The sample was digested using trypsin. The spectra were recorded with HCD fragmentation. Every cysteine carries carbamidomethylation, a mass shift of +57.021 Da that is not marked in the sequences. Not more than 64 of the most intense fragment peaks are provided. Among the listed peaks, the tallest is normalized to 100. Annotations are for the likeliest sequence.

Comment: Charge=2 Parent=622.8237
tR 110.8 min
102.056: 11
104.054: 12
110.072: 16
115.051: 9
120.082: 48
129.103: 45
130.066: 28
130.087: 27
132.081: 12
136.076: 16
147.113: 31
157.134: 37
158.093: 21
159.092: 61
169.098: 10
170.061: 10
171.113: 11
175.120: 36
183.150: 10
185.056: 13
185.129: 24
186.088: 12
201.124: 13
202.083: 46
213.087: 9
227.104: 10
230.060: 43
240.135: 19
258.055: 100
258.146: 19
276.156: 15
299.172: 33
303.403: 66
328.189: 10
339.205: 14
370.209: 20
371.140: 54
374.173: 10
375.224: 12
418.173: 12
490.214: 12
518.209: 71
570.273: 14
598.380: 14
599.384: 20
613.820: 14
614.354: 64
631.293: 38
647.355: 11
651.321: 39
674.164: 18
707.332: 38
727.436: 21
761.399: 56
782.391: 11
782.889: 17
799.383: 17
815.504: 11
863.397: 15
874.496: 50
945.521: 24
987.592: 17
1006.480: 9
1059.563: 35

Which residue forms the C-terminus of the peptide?
Lysine, written K.

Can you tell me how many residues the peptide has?
Number of residues: 11.

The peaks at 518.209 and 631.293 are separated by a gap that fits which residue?
The match is leucine or isoleucine (L/I): gap 113.084, residue mass 113.084.

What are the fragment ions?
y1+ 147.11 | y2+ 276.16 | y3+ 375.22 | y6+ 614.35 | y7+ 727.44 | y9+ 987.59 | b2+ 258.06 | b3+ 371.14 | b4+ 518.21 | b5+ 631.29 | b7+ 799.38 | y1-H2O+ 129.10 | y1-NH3+ 130.09 | y2-H2O+ 258.15 | a2+ 230.06 | a4+ 490.21 | parent-H2O++ 613.82 | internal-PAA 240.14 | internal-PAAV 339.21 | imm E 102.06 | imm F 120.08

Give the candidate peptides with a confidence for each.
{"CD[Dehydrated]IFIPAAVEK": 0.90}

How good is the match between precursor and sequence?
The mass error is +4.6 ppm, as the calculated m/z is 622.8208.